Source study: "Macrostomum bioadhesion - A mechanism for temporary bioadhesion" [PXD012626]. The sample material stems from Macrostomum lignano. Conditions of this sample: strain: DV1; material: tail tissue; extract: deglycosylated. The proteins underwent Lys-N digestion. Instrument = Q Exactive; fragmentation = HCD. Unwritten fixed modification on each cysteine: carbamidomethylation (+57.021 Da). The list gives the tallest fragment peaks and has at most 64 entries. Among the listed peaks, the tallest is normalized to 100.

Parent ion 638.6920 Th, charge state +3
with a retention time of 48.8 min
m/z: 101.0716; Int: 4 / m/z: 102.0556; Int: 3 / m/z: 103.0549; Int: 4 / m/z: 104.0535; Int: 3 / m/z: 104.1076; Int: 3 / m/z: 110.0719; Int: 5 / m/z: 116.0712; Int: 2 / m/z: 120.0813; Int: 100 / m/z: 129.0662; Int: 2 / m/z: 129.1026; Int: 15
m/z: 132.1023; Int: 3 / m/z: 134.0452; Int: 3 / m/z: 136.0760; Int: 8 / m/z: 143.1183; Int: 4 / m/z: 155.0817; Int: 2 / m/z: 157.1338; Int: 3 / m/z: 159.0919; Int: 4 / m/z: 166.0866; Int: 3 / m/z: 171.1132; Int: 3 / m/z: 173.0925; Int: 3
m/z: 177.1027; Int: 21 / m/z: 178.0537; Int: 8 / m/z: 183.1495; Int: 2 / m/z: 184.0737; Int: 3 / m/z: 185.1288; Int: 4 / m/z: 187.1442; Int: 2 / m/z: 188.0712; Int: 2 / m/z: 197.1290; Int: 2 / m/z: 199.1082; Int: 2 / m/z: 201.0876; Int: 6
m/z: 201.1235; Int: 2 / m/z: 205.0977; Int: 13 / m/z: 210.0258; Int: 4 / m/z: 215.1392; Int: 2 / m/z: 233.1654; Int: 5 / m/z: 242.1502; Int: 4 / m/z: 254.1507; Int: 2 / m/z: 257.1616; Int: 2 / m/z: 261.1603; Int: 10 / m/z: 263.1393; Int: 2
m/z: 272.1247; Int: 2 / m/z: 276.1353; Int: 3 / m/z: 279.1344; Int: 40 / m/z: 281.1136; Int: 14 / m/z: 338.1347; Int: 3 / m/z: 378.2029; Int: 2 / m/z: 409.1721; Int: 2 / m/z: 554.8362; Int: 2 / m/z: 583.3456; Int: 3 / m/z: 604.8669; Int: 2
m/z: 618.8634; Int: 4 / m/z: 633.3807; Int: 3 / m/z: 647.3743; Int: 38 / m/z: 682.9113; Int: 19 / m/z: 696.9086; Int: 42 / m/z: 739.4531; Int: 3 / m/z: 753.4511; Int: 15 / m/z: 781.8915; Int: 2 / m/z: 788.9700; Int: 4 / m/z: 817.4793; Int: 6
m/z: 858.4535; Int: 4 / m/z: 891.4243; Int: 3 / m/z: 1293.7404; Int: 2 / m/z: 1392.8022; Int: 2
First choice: KGAGANILRGVAGAGVLAGFD
P(correct): 99%
Modifications: none | Theoretical neutral mass: 1913.0483 Da | Error: +3.1 ppm | Cleavages seen: 10 of 20 | Neutral mass: 1913.054 Da | Residues the ladder does not order: K1-A3, G4-A12
Assigned peaks: 101.0716 internal GA-CO, 120.0813 Imm-F, 129.0662 internal GA, 134.0452 y1+, 143.1183 internal VA-CO, 157.1338 internal LA-CO, 171.1132 internal VA, 177.1027 internal GF-CO, 185.1288 internal LA, 205.0977 internal GF, 242.1502 internal LAG, 257.1616 b3+, 276.1353 internal AGF, 281.1136 y2+, 338.1347 y3+, 409.1721 y4+, 554.8362 b12++, 583.3456 b13++, 618.8634 b14++, 647.3743 b15++, 696.9086 b16++, 753.4511 b17++, 788.9700 b18++, 817.4793 b19++, 1293.7404 b15+, 1392.8022 b16+